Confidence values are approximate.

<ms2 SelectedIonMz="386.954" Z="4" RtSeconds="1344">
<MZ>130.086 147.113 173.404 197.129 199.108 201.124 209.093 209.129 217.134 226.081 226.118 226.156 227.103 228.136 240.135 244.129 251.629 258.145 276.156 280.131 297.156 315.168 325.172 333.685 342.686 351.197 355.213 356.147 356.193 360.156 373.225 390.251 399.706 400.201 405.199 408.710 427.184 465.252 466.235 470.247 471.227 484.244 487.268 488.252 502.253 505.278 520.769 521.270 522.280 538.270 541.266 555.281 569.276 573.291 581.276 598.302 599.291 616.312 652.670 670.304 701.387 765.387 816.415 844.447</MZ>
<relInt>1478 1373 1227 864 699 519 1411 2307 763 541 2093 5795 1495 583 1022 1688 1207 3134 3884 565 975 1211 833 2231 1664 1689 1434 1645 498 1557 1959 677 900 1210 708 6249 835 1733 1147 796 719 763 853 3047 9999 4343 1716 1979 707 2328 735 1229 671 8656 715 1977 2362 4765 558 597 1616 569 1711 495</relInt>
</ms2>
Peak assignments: y1 = 147.113 | y2 = 276.156 | y3 = 405.199 | y4 = 502.253 | y4^2 = 251.629 | y5 = 573.291 | y6 = 701.387 | y6^2 = 351.197 | y7 = 816.415 | y7^2 = 408.710 | y8^2 = 465.252 | b2 = 226.156 | b3 = 373.225 | b4 = 488.252 | b5 = 616.312 | b9^2 = 522.280 | y1-NH3 = 130.086 | y2-H2O = 258.145 | y4-H2O = 484.244 | y5-H2O = 555.281 | y6-NH3^2 = 342.686 | y7-H2O^2 = 399.706 | y7-NH3^2 = 400.201 | y9-NH3^2 = 520.769 | b2-NH3 = 209.129 | b3-H2O = 355.213 | b4-H2O = 470.247 | b4-NH3 = 471.227 | b5-H2O = 598.302 | b5-NH3 = 599.291 | internal PE-CO = 199.108 | internal PE-H2O = 209.093 | internal PE = 227.103 | internal DK = 244.129 | internal DKA = 315.168 | internal PEE = 356.147 | internal PFD = 360.156 | internal APEE = 427.184 | y9-NH3^2 13C = 521.270
Best candidate: KPFDQIDKAPEEK (confidence 99%)
Theoretical neutral mass: 1543.7882 Da
Intensity explained: 77%
Bonds covered: 11 of 12
Protein: Elongation factor Tu (tuf, A0A0D8FWX0)
Residues: 46-58
Organism: Ferrimicrobium acidiphilum
Observed mass: 1543.787 Da

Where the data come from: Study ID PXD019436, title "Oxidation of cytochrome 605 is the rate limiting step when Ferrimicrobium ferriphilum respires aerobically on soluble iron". The biological material was derived from Ferrimicrobium acidiphilum DSM 19497. The sample: strain: DSM 19497; material: cells. Digestion: trypsin. Mass spectrometer: Orbitrap Fusion. Fragmentation method: HCD.